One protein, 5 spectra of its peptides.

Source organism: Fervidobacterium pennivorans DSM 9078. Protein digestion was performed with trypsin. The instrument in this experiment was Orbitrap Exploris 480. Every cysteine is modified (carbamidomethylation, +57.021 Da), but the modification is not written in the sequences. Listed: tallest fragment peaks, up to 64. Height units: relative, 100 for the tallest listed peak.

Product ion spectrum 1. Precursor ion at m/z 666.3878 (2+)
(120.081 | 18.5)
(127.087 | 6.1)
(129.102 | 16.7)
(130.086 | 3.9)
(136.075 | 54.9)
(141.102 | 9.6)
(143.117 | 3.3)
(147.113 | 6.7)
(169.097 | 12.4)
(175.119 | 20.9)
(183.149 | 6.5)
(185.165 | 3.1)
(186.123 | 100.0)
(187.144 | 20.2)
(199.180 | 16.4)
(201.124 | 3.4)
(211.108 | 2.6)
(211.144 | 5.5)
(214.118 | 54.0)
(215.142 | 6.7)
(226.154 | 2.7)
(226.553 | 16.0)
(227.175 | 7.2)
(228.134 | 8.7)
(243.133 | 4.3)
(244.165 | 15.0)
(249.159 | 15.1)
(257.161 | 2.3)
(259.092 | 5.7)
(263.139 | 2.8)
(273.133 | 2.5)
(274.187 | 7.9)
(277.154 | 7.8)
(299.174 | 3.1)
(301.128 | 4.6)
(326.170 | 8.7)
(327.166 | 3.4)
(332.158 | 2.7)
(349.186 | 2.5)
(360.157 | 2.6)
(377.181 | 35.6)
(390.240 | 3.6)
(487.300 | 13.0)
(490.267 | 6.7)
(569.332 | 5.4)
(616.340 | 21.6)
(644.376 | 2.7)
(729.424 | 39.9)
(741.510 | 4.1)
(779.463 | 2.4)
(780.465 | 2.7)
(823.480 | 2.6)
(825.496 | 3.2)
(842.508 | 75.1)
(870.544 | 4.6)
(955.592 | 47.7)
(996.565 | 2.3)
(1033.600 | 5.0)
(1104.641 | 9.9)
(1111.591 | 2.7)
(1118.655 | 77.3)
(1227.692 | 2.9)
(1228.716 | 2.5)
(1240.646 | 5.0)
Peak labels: 136.075 = imm(Y) | 175.119 = y1 | 186.123 = a2 | 199.180 = IL-CO internal | 214.118 = b2 | 227.175 = IL internal | 243.133 = LE internal | 249.159 = YI-CO internal | 257.161 = y2-NH3 | 263.139 = VY internal | 274.187 = y2 | 277.154 = YI internal | 349.186 = a3 | 360.157 = b3-NH3 | 377.181 = b3 | 390.240 = YIL internal | 487.300 = y4 | 490.267 = b4 | 616.340 = y5 | 729.424 = y6 | 842.508 = y7 | 955.592 = y8 | 1118.655 = y9
Proposed sequence: NVYILLENVVR
Probability: 0.99

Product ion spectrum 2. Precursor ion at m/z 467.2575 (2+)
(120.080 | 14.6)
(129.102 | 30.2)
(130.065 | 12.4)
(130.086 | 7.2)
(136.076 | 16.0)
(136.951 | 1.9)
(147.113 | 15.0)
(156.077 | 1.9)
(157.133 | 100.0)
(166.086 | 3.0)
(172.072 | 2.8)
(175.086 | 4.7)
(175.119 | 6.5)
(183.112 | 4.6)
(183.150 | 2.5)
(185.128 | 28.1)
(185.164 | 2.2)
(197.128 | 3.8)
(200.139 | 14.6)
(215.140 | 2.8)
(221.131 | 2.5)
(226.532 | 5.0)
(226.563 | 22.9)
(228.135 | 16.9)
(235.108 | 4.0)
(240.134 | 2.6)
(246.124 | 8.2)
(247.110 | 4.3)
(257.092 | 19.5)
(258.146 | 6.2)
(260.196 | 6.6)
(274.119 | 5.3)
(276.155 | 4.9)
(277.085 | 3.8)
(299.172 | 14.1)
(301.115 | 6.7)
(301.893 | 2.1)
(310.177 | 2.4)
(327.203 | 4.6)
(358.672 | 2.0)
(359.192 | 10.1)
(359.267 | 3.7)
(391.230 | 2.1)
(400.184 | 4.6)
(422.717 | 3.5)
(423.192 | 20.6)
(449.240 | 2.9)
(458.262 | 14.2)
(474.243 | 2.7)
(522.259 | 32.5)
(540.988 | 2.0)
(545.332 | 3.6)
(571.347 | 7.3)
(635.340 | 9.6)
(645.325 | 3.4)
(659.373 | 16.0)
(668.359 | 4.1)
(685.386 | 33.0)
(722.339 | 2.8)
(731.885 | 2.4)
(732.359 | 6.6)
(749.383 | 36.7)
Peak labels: 129.102 = y1-H2O | 130.086 = y1-NH3 | 147.113 = y1 | 157.133 = a2 | 185.128 = b2 | 200.139 = LN-CO internal | 228.135 = LN internal | 247.110 = VM[Oxidation] internal | 258.146 = y2-H2O | 276.155 = y2 | 277.085 = M[Oxidation]E internal | 299.172 = b3 | 327.203 = NIV internal | 359.192 = y3-CH4SO | 423.192 = y3 | 458.262 = y4-CH4SO | 522.259 = y4 | 571.347 = y5-CH4SO | 635.340 = y5 | 685.386 = y6-CH4SO | 732.359 = y6-NH3 | 749.383 = y6
Proposed sequence: ALNIVM[Oxidation]EK
Probability: 0.99

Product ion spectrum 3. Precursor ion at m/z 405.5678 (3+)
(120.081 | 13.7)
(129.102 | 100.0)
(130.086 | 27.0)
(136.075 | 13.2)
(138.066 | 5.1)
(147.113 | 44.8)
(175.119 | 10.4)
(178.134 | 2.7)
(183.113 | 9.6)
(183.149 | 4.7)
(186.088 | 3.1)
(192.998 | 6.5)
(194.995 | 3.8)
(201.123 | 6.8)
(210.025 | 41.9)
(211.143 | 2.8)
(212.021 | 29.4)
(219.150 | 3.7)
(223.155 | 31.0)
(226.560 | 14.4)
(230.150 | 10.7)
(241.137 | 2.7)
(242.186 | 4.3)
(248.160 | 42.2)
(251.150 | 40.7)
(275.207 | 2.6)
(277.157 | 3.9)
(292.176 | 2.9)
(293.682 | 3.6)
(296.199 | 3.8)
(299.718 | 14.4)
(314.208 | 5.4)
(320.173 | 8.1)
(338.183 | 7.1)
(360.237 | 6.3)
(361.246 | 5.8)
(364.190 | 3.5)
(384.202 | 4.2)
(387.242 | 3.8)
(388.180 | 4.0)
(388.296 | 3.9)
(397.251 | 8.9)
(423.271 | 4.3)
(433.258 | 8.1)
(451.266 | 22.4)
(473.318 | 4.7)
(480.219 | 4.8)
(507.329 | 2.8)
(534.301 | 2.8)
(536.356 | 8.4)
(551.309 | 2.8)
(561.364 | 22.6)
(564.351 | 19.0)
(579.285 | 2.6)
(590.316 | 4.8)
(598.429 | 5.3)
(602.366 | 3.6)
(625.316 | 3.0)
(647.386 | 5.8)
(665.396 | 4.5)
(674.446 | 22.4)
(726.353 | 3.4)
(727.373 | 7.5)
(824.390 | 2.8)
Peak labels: 120.081 = imm(F) | 129.102 = y1-H2O | 130.086 = y1-NH3 | 147.113 = y1 | 230.150 = y2-H2O | 242.186 = b2 | 248.160 = y2 | 364.190 = y6++ | 384.202 = FVH internal | 480.219 = HLND internal | 551.309 = y9++ | 590.316 = y5 | 727.373 = y6
Proposed sequence: LKFVHLNDTK
Probability: 0.99
Probable co-eluting peptide: HLSLLTK/2 at m/z 406.26, with 251.150 = b2 | 338.183 = b3 | 361.246 = y3 | 451.266 = b4 | 561.364 = y5 | 564.351 = b5 | 665.396 = b6 | 674.446 = y6

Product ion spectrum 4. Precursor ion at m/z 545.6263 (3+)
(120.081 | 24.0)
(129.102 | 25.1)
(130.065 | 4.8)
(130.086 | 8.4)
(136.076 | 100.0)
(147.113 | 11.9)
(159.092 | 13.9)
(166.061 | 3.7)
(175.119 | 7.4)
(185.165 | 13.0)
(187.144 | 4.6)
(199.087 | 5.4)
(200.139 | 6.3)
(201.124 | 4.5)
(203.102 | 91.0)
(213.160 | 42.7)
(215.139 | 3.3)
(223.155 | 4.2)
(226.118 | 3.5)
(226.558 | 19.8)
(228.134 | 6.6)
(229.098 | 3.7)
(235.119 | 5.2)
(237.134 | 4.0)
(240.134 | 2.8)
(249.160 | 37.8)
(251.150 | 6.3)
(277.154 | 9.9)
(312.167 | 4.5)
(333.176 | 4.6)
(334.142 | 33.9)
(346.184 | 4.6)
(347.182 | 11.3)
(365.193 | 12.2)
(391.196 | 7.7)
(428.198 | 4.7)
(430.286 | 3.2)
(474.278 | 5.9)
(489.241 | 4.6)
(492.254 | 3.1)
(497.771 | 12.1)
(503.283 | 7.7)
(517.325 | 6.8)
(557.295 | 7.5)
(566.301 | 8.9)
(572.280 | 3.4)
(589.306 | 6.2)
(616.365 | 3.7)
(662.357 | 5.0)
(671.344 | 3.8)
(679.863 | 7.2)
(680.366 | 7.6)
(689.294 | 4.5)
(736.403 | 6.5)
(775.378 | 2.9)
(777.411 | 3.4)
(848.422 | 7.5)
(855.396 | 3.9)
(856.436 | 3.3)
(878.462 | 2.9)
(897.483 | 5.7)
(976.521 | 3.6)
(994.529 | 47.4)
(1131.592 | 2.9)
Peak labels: 129.102 = y1-H2O | 130.086 = y1-NH3 | 136.076 = imm(Y) | 147.113 = y1 | 200.139 = LN-CO internal | 223.155 = IH-CO internal | 228.134 = LN internal | 235.119 = HP internal | 249.160 = a2 | 251.150 = IH internal | 277.154 = b2 | 312.167 = b5-H2O++ | 333.176 = y3 | 365.193 = NIH internal | 391.196 = b3 | 492.254 = PGSHL internal | 497.771 = y10++ | 503.283 = y5 | 557.295 = y11-H2O++ | 566.301 = y11++ | 616.365 = y6 | 679.863 = y13++ | 680.366 = b13++ | 736.403 = y14++ | 777.411 = b7-H2O | 897.483 = y9 | 976.521 = y10-H2O | 994.529 = y10 | 1131.592 = y11
Proposed sequence: YLNIHPGSHLGLGEK
Probability: 0.99

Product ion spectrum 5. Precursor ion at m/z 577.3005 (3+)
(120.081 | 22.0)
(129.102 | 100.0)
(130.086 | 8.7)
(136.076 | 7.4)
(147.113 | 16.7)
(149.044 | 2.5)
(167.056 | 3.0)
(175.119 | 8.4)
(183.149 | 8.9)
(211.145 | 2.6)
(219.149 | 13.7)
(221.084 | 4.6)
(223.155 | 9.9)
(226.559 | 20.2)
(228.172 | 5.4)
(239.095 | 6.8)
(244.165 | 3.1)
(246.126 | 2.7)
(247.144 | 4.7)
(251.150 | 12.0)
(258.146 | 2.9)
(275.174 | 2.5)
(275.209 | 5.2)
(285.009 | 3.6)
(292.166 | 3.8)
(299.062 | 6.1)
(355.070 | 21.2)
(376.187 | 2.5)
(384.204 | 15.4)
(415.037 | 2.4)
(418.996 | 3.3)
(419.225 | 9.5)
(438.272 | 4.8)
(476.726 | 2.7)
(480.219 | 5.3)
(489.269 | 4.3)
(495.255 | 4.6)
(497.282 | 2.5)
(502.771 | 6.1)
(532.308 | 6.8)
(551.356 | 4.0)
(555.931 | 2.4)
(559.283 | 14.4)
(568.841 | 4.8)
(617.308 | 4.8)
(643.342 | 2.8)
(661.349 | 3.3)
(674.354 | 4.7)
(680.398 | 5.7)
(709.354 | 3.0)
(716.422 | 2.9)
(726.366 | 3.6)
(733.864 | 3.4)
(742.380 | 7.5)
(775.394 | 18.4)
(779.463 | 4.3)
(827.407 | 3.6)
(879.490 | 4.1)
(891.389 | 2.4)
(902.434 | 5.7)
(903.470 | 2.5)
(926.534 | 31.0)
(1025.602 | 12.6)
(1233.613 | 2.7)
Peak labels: 120.081 = imm(F) | 129.102 = y1-H2O | 130.086 = y1-NH3 | 147.113 = y1 | 219.149 = a2 | 247.144 = b2 | 258.146 = y2-NH3 | 275.174 = y2 | 384.204 = b3 | 419.225 = y4 | 480.219 = HLND internal | 495.255 = y13+++ | 497.282 = b4 | 502.771 = y9++ | 532.308 = y5 | 617.308 = y11++ | 643.342 = y6-H2O | 661.349 = y6 | 726.366 = b6 | 733.864 = y13-NH3++ | 742.380 = y13++ | 775.394 = y7 | 827.407 = b7 | 1233.613 = y11
Proposed sequence: FVHLNDTKNELGSQK
Probability: 0.99
Probable co-eluting peptide: KVFVELYKK/2 at m/z 577.35, with 228.172 = b2 | 275.209 = y2 | 438.272 = y3 | 551.356 = y4 | 680.398 = y5 | 779.463 = y6 | 926.534 = y7 | 1025.602 = y8

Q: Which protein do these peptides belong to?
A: Probable endonuclease 4 (nfo, H9UCY9).

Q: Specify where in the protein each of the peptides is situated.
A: YLNIHPGSHLGLGEK (110-124), ALNIVMEK (133-140), NVYILLENVVR (143-153), LKFVHLNDTK (216-225), FVHLNDTKNELGSQK (218-232).

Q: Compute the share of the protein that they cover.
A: Together they cover 51 out of 288 residues (18%).